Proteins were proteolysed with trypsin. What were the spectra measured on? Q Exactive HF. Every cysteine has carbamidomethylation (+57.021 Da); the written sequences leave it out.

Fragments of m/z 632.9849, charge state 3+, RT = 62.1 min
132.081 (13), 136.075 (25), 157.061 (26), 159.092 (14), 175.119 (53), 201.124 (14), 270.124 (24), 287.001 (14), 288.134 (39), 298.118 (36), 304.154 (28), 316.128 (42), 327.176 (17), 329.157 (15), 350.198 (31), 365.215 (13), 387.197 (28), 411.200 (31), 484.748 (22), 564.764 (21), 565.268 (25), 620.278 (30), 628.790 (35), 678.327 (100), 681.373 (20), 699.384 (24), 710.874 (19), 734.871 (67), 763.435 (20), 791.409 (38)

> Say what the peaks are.
159.092 -> Imm-W, 175.119 -> y1, 288.134 -> a2, 298.118 -> b2-H2O, 316.128 -> b2, 350.198 -> y6²⁺, 387.197 -> y3, 411.200 -> b3-H2O, 484.748 -> y9²⁺, 564.764 -> y10²⁺, 565.268 -> y10²⁺+i, 620.278 -> y11-NH3²⁺, 628.790 -> y11²⁺, 678.327 -> y12²⁺, 681.373 -> y6-H2O, 699.384 -> y6, 734.871 -> y13²⁺, 791.409 -> y14²⁺

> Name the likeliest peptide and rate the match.
EWIIVQCGPDVGRPDR, 99%